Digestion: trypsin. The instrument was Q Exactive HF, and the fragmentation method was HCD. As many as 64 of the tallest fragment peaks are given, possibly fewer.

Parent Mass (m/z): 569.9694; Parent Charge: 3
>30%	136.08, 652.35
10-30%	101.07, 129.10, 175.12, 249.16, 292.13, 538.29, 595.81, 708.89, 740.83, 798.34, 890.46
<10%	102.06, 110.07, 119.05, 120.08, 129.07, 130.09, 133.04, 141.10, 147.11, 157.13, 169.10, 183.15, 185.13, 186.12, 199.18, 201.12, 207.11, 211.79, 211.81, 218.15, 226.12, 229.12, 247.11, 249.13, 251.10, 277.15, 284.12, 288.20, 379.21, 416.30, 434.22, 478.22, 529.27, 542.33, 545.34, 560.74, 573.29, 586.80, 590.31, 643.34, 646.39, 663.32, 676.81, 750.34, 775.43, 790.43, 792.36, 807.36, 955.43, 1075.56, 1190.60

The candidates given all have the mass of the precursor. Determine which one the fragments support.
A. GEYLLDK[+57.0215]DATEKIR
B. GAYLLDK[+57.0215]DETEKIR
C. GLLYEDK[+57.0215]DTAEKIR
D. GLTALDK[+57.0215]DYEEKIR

The answer is B. Matched b and y fragment ions: 5 for A, 15 for B, 4 for C and 4 for D.

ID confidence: 90%
Peak assignments: a2 = 101.07; immonium E = 102.06; b2 = 129.07; immonium Y = 136.08; y1 = 175.12; internal LD-CO = 201.12; internal LD = 229.12; internal YL-CO = 249.16; internal YL = 277.15; y2 = 288.20; b3 = 292.13; y6-H2O++ = 379.21; y3 = 416.30; y8++ = 538.29; y4 = 545.34; y9-H2O++ = 586.80; y9++ = 595.81; y10-H2O++ = 643.34; y5 = 646.39; y10++ = 652.35; y11++ = 708.89; y6 = 775.43; y12++ = 790.43; y7 = 890.46; y9 = 1190.60